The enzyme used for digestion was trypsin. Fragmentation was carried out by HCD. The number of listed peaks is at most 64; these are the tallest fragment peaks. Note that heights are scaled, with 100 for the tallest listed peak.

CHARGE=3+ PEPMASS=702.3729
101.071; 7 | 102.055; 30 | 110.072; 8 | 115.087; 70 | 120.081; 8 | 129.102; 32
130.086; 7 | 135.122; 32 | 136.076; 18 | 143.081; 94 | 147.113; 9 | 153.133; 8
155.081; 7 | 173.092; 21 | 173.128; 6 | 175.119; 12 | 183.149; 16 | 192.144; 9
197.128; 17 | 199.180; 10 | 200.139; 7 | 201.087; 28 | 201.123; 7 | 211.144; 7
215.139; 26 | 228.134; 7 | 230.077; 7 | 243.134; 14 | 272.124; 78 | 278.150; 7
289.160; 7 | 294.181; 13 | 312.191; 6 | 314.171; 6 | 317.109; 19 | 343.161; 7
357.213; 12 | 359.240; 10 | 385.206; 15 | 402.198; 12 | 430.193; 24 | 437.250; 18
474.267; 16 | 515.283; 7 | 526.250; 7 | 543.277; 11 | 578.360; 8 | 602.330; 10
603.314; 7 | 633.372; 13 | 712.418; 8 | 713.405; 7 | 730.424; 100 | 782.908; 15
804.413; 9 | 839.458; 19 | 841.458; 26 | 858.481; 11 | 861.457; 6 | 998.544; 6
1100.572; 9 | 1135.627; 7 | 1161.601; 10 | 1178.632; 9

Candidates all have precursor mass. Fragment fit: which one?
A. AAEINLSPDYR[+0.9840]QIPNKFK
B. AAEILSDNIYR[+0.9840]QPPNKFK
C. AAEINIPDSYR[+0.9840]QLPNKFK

Answer: B
Count the b and y ions that match: 6 for A, 10 for B and 6 for C.

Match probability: 0.90
Peaks accounted for:
m/z 101.071: Imm-Q
m/z 102.055: Imm-E
m/z 115.087: a2
m/z 120.081: Imm-F
m/z 129.102: y1-18
m/z 130.086: y1-17
m/z 136.076: Imm-Y
m/z 143.081: b2
m/z 147.113: y1
m/z 173.092: internal AE-28
m/z 173.128: internal LS-28
m/z 200.139: internal NI-28
m/z 201.087: internal AE
m/z 201.123: internal LS
m/z 215.139: internal EI-28
m/z 228.134: internal NI
m/z 230.077: internal DN
m/z 243.134: internal EI
m/z 272.124: b3
m/z 294.181: y2
m/z 314.171: internal AEI
m/z 317.109: internal SDN
m/z 343.161: internal DNI
m/z 357.213: a4
m/z 385.206: b4
m/z 430.193: internal LSDN
m/z 437.250: internal PPNK
m/z 633.372: y5
m/z 713.405: y6-17
m/z 730.424: y6
m/z 804.413: y13^2
m/z 841.458: y7-17
m/z 858.481: y7
m/z 998.544: y8-17
m/z 1161.601: y9-17
m/z 1178.632: y9